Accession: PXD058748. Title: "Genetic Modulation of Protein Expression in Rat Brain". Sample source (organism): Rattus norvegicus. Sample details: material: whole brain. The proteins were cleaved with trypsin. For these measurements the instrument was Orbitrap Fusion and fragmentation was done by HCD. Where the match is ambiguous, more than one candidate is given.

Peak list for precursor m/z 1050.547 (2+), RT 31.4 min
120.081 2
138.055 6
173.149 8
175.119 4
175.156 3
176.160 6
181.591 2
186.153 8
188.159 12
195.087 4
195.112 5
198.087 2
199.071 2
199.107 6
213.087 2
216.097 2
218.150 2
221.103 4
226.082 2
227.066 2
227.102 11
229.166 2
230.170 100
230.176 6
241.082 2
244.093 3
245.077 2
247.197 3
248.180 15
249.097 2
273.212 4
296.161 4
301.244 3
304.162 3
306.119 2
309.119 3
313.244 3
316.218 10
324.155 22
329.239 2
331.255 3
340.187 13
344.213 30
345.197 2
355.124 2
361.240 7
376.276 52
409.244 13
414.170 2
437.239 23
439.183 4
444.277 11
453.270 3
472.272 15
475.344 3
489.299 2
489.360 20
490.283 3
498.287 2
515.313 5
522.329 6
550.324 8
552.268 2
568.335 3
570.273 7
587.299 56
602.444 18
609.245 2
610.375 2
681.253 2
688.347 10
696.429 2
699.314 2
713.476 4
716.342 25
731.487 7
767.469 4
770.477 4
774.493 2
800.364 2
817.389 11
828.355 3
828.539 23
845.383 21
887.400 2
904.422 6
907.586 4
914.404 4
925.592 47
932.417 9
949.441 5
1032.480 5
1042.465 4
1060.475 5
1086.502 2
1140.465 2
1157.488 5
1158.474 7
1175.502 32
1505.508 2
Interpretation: [TMT6plex]-NQDEESQDPPELLK[TMT6plex] [0.99]
Molecular formula: C84[13C]8H148N20[15N]2O33; Matched intensity: 76%; Bond coverage: 13 of 13; Precursor neutral mass: 2099.079 Da
Matched peaks:
195.112: int. PP
198.087: int. SQ-H2O
199.107: int. PE-CO
213.087: int. DP
216.097: int. SQ
227.066: int. DE-H2O
227.102: int. PE
230.170: whole tag
244.093: int. QD
245.077: int. DE
316.218: a1
324.155: int. PPE
340.187: int. PEL
344.213: b1
376.276: y1
437.239: int. PPEL
439.183: int. DPPE
444.277: a2
453.270: int. PELL
472.272: b2
489.360: y2
550.324: int. PPELL
570.273: b3-NH3
587.299: b3
602.444: y3
688.347: a4
699.314: b4-NH3
713.476: y4-H2O
716.342: b4
731.487: y4
817.389: a5
828.355: b5-NH3
828.539: y5
845.383: b5
904.422: a6
907.586: y6-H2O
914.404: b6-H2O
925.592: y6
932.417: b6
1032.480: a7
1042.465: b7-H2O
1060.475: b7
1157.488: b8-H2O
1158.474: b8-NH3
1175.502: b8